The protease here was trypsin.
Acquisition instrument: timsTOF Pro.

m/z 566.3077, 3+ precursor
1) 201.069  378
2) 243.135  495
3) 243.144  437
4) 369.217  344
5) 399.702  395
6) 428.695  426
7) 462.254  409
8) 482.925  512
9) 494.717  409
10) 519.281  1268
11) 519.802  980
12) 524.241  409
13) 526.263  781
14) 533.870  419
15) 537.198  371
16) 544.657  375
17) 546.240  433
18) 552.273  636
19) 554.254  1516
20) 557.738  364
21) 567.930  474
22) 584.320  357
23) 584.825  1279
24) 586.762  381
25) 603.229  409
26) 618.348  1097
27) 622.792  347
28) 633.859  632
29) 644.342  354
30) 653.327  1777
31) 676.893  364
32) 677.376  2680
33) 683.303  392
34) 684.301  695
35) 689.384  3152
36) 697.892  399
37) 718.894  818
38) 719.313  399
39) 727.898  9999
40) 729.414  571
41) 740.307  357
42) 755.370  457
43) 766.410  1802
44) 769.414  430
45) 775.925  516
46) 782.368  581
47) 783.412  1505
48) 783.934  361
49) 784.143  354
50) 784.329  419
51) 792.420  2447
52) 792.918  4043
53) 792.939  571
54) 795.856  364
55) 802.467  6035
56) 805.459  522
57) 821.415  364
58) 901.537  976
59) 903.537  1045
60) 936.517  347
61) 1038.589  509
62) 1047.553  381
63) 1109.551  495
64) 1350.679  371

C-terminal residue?
Lysine (K)

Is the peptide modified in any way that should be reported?
No, nothing to report.

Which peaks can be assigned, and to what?
462.254 y4 | 519.281 y5 | 618.348 y6 | 689.384 y7 | 802.467 y8 | 901.537 y9 | 1038.589 y10 | 519.802 y10^2 | 584.320 y11^2 | 633.859 y12^2 | 677.376 y13^2 | 727.898 y14^2 | 792.420 y15^2 | 243.135 b2 | 1350.679 b13 | 718.894 y14-H2O^2 | 783.412 y15-H2O^2 | 792.918 y15^2+i

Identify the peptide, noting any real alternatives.
1. LETSVEHVLAVGDISK [firm, 99%]